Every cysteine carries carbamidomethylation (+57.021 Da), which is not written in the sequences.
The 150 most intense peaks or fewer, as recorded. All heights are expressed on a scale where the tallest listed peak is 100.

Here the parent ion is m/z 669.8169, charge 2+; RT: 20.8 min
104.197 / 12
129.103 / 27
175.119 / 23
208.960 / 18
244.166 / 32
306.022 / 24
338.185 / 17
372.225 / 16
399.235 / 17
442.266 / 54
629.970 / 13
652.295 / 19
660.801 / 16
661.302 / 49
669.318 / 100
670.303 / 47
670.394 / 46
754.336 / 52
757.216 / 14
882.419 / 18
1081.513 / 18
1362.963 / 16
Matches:
#1 QEAQKTDAEYR (0.99)
Chemical formula: C55H87N17O22 | Calculated mass: 1337.6212 Da | Error: -1.4 ppm | Intensity explained: 30% | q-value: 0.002 | Source protein: Cytoplasmic FMR1-interacting protein 1 (CYFIP1, Q7L576) | Location: 378-388 | Taxon: Homo sapiens | Residues whose order the peaks leave open: Q1-E2, A3-Q4, T6-E9
Ion assignments:
175.119: y1 +R
338.185: y2 +Y
754.336: y6
882.419: y7 +K
1081.513: y9 +AQ
660.801: prec-H2O^2
661.302: prec-NH3^2

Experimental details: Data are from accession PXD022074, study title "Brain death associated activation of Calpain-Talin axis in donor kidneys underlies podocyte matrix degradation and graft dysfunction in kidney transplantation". Taxon: Homo sapiens. Recorded for this sample: run type: fraction series; material: kidney cortex biopsy, pooled; fraction: gel slice 06. Proteolysis was carried out with trypsin. The experiment used Q Exactive HF as its mass spectrometer.